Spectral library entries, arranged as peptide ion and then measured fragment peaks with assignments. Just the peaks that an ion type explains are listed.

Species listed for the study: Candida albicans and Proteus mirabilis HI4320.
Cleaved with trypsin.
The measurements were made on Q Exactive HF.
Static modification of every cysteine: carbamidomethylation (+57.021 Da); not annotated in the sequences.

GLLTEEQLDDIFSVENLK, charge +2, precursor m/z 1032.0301
120.080(0.227) "imm(F)"
129.102(0.914) "y(1)-H2O"
130.086(0.328) "y(1)-NH3"
143.117(0.630) "a(2)"
147.112(0.631) "y(1)"
159.113(0.167) "int(SV-CO)"
171.113(0.787) "b(2)"
187.107(0.189) "int(SV)"
187.144(0.160) "int(LT-CO)"
197.128(0.575) "int(LT-H2O)"
200.139(0.189) "int(NL-CO)"
201.122(0.223) "int(LD-CO)"
203.102(0.276) "int(TE-CO)"
213.086(0.276) "int(TE-H2O)"
215.139(0.543) "int(LT)"
228.134(0.246) "int(NL)"
229.118(0.250) "int(LD)"
231.096(0.659) "int(TE)"
240.097(0.242) "int(EQ-H2O)"
241.081(0.265) "int(EE-H2O)"
244.092(0.220) "int(EN)"
258.107(0.246) "int(EQ)"
259.091(0.135) "int(EE)"
260.197(0.507) "y(2)"
284.196(0.500) "b(3)"
343.160(0.157) "int(VEN)"
357.174(0.191) "int(QLD)"
357.213(0.188) "y(3)-NH3"
360.139(0.291) "int(TEE)"
367.234(0.392) "b(4)-H2O"
374.240(0.682) "y(3)"
385.249(0.310) "b(4)"
485.270(0.281) "y(4)-H2O"
491.214(0.145) "int(DDIF)"
496.275(0.243) "b(5)-H2O"
503.282(1.000) "y(4)"
602.353(0.317) "y(5)"
625.316(0.218) "b(6)-H2O"
689.382(0.867) "y(6)"
836.453(0.798) "y(7)"
949.537(0.373) "y(8)"
1064.548(0.264) "y(9)"
1179.596(0.348) "y(10)"
1292.660(0.283) "y(11)"
Probability: 0.99

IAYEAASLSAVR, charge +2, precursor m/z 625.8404
136.075(1.000) "imm(Y)"
157.133(0.216) "a(2)"
158.091(0.038) "y(1)-NH3"
171.112(0.024) "int(AV)"
173.127(0.019) "int(SL-CO)"
175.118(0.278) "y(1)"
183.112(0.021) "int(SL-H2O)"
185.128(0.212) "b(2)"
201.086(0.029) "int(EA)"
201.123(0.028) "int(SL)"
207.112(0.143) "int(AY-CO)"
235.106(0.096) "int(AY)"
257.159(0.042) "y(2)-NH3"
265.117(0.188) "int(YE-CO)"
293.112(0.222) "int(YE)"
328.197(0.031) "y(3)-NH3"
345.223(0.038) "y(3)"
348.190(0.042) "b(3)"
364.150(0.124) "int(AYE)"
415.229(0.026) "y(4)-NH3"
432.259(0.115) "y(4)"
435.186(0.045) "int(AYEA)"
545.342(0.085) "y(5)"
632.371(0.257) "y(6)"
703.407(0.317) "y(7)"
774.444(0.519) "y(8)"
885.470(0.050) "y(9)-H2O"
903.488(0.273) "y(9)"
1066.551(0.196) "y(10)"
1137.588(0.098) "y(11)"
Probability: 0.99

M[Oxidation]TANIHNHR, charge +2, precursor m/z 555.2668
175.119(1.000) "y(1)"
185.091(0.292) "b(2)-CH4SO"
249.090(0.750) "b(2)"
252.109(0.211) "int(HN)"
312.175(0.560) "y(2)"
426.216(0.476) "y(3)"
563.278(0.879) "y(4)"
676.362(0.434) "y(5)"
790.408(0.413) "y(6)"
861.440(0.450) "y(7)"
Probability: 0.99

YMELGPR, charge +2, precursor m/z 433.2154
127.087(0.017) "int(GP-CO)"
136.076(1.000) "imm(Y)"
155.081(0.033) "int(GP)"
157.109(0.025) "y(1)-H2O"
158.093(0.080) "y(1)-NH3"
175.119(0.235) "y(1)"
215.139(0.039) "int(EL-CO)"
225.124(0.016) "int(EL-H2O)"
233.096(0.024) "int(ME-CO)"
243.134(0.028) "int(EL)"
255.146(0.130) "y(2)-NH3"
261.090(0.024) "int(ME)"
267.117(0.240) "a(2)"
272.172(0.035) "y(2)"
295.110(0.031) "b(2)"
312.167(0.132) "y(3)-NH3"
329.193(0.132) "y(3)"
425.252(0.034) "y(4)-NH3"
442.278(0.207) "y(4)"
553.313(0.059) "y(5)-H2O"
554.297(0.032) "y(5)-NH3"
571.320(0.338) "y(5)"
702.360(0.173) "y(6)"
Probability: 0.99

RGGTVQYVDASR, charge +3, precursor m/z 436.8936
136.076(1.000) "imm(Y)"
157.109(0.082) "y(1)-H2O"
158.092(0.213) "y(1)-NH3"
175.119(0.899) "y(1)"
216.098(0.123) "y(4)-NH3^2"
333.189(0.383) "y(3)"
344.202(0.084) "a(4)"
372.199(0.278) "b(4)"
391.199(0.078) "int(VQY)"
443.271(0.233) "a(5)"
448.213(0.427) "y(4)"
471.267(0.268) "b(5)"
529.272(0.085) "y(5)-H2O"
547.285(0.196) "y(5)"
571.333(0.085) "a(6)"
599.326(0.178) "b(6)"
710.341(0.195) "y(6)"
821.389(0.076) "y(7)-NH3"
Probability: 0.99